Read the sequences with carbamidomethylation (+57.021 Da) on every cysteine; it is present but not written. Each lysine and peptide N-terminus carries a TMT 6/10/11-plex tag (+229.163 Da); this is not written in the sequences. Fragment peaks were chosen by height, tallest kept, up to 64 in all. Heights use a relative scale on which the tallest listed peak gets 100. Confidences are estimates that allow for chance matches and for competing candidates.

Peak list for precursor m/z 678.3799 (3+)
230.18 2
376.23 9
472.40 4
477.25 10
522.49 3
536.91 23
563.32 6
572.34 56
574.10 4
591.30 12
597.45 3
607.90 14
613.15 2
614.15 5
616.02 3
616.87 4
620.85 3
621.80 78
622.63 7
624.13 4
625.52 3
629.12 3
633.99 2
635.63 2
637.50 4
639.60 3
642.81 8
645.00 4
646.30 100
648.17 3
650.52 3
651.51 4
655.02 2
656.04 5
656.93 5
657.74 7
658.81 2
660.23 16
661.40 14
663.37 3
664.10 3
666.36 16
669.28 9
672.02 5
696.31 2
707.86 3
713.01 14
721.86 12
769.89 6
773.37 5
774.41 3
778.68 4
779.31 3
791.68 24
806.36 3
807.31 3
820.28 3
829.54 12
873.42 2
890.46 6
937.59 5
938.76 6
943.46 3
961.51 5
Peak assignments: 621.80 b10(2+), 572.34 b9(2+), 536.91 b8(2+) or y8-18(2+), 660.23 y4-18, 713.01 b12-18(2+), 721.86 b12(2+), 829.54 b14(2+), 591.30 y3, 477.25 y2, 376.23 y1, 669.28 b11-18(2+), 890.46 y6, 961.51 y7, 773.37 y5-18, 806.36 b6, 943.46 b7, 873.42 y6-17
Leading candidate: TVSTTSHEAVLSNTK (confident)
Mods: only the fixed ones | Chemical formula: C81[13C]8H151N21[15N]2O30 | Error: -1.4 ppm | Intensity explained: 46% | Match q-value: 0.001 | Measured neutral mass: 2032.118 Da | Stretches of unproven order: T1-S6, L11-S12

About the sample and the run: Sample origin: Sus scrofa domesticus. Recorded for this sample: material: lung tissue; tmt mix: control and hydrogen sulfide inhalation lung samples; fraction: fraction 4. The digestion used trypsin. The spectra come from Orbitrap Fusion Lumos, and fragmentation was by CID. Fragments were measured at unit resolution, so match them within 0.5 m/z.